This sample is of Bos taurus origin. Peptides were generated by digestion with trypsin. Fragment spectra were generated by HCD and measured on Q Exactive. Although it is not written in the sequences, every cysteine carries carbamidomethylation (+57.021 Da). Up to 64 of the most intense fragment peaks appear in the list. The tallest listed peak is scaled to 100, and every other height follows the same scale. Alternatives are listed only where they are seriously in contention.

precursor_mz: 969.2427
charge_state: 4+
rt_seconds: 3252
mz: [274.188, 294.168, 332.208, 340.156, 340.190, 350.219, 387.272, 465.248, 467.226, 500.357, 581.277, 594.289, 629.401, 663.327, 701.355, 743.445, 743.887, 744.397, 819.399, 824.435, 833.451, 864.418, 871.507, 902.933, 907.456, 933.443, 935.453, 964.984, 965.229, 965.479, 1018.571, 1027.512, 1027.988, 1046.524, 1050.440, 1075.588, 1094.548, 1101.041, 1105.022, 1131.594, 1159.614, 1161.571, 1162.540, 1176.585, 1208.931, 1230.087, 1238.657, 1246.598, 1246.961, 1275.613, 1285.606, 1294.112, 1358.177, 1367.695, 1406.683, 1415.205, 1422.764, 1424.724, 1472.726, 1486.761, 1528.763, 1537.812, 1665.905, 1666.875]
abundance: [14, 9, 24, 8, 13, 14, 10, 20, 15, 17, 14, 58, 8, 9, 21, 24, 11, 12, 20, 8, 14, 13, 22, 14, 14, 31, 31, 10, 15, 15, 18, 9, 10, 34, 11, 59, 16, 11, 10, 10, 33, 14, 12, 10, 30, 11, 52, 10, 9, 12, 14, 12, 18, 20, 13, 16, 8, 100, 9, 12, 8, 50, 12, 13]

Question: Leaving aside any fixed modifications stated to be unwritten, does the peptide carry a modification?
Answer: The answer is no.

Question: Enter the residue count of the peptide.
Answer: Residue count: 32.

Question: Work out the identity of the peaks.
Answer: 1424.724 (y12+) | 1075.588 (y9+) | 594.289 (b5+) | 1238.657 (y10+) | 1537.812 (y13+) | 1046.524 (b9+) | 1159.614 (b10+) | 933.443 (b8+) | 743.445 (y6+) | 332.208 (b3-H2O+) | 871.507 (y7+) | 1367.695 (y11+) | 819.399 (b7+) | 465.248 (b4+) | 1018.571 (y8+) | 1358.177 (y22++) | 500.357 (y4+) | 965.479 (precursor-NH3++++ 2nd isotope) | 467.226 (b8++) | 965.229 (precursor-NH3++++ isotope) | 350.219 (b3+) | 833.451 (y14++) | 1285.606 (y21-NH3++) | 902.933 (b15++) | 274.188 (y2+) | 1665.905 (y14+) | 1294.112 (y21++) | 1230.087 (y20++) | 1105.022 (b18++) | 964.984 (precursor-NH3++++) | 387.272 (y3+) | 629.401 (y5+)

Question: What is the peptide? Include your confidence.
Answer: HLVDEPQNLIKQNCDQFEKLGEYGFQNELIVR (0.99)

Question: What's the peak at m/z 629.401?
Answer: The ion observed at m/z 629.401 is y5+. It represents the last 5 residues (ELIVR), charge 1+.